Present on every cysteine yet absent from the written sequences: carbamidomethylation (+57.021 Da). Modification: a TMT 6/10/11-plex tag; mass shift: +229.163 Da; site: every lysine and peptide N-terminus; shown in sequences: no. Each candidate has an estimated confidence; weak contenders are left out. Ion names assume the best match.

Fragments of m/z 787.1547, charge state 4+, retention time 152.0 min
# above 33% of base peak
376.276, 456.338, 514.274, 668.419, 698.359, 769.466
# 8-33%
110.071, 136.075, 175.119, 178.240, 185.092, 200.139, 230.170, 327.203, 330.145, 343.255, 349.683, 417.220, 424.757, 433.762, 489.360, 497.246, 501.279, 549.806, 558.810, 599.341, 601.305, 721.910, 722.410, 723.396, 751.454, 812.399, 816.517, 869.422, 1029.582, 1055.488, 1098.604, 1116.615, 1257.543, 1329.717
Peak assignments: Y immonium = 136.075, y(1)+ = 175.119, internal PS = 185.092, whole tag = 230.170, internal VNI = 327.203, b(1)+ = 343.255, y(7)++ = 349.683, y(4)+ = 417.220, b(2)+ = 456.338, y(5)-NH3+ = 497.246, y(5)+ = 514.274, y(6)+ = 601.305, b(4)+ = 668.419, y(7)+ = 698.359, b(5)-H2O+ = 751.454, b(5)+ = 769.466, y(8)+ = 812.399, y(9)+ = 869.422, b(7)+ = 1029.582, y(11)+ = 1055.488, b(8)-H2O+ = 1098.604, b(8)+ = 1116.615, y(13)+ = 1257.543, b(10)+ = 1329.717
Potential peptides:
#1 LIPDTPYSVNIVALYSDGEGNPSPGQGR	firm, 99%
Calculated mass: 3144.5930 Da
Bond coverage: 16 of 27
Taxon: Felis catus

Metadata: The sample is from Felis catus. Sample details: material: kidney medulla. Protein digestion was performed with trypsin. The mass spectrometer was Orbitrap Fusion Lumos.